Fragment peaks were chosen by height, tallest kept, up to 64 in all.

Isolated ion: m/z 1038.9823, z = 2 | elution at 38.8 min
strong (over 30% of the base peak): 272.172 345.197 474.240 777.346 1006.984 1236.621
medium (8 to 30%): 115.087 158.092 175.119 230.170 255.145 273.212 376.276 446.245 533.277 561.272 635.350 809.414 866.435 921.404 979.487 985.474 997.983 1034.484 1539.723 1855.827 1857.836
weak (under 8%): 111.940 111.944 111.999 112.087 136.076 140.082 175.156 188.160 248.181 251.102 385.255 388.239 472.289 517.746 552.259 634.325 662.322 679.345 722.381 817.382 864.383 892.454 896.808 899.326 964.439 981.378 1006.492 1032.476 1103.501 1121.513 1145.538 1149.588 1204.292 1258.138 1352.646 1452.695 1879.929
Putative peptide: [TMT6plex]-DESTDSGLSM[Oxidation]SSYSIPR (confident, 99%)
Mods: a TMT 6/10/11-plex tag on the N-terminus and oxidation on M10; Molecular formula: C82[13C]4H138N21[15N]O35S; Calculated monoisotopic mass: 2075.9520 Da; Error: -0.9 ppm; Explained intensity: 78%; Protein match: Transcriptional coactivator YAP1 (Yap1, P46938); Residues: 380-396; Species: Mus musculus; Neutral mass: 2075.950 Da; Residues the ladder does not order: none
Annotated peaks: 175.119 = y1 | 272.172 = y2 | 385.255 = y3 | 472.289 = y4 | 635.350 = y5 | 722.381 = y6 | 809.414 = y7 | 345.197 = b1 | 474.240 = b2 | 561.272 = b3 | 662.322 = b4 | 777.346 = b5 | 864.383 = b6 | 921.404 = b7 | 1034.484 = b8 | 1121.513 = b9 | 158.092 = y1-NH3 | 255.145 = y2-NH3 | 892.454 = y8-CH4SO | 979.487 = y9-CH4SO | 1149.588 = y11-CH4SO | 1236.621 = y12-CH4SO | 1452.695 = y14-CH4SO | 1539.723 = y15-CH4SO | 1103.501 = b9-H2O | 446.245 = a2 | 533.277 = a3 | 634.325 = a4 | 1006.492 = a8 | 1006.984 = precursor-CH4SO^2+ | 251.102 = internal-SY | 112.087 = imm(R-NH3) | 136.076 = imm(Y) | 230.170 = intact tag

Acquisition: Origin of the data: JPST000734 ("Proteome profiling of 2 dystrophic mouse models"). Source organism: Mus musculus. Experimental condition: strain: C57BL/6 background; material: tibialis anterior muscle; health: mixed: healthy and Duchenne muscular dystrophy models; multiplexed genotypes: wild type, mdx, mdx52 (3 mice each); fraction: IEF fraction 07. Cleavage enzyme: trypsin. The instrument was Q Exactive, and the fragmentation method was HCD.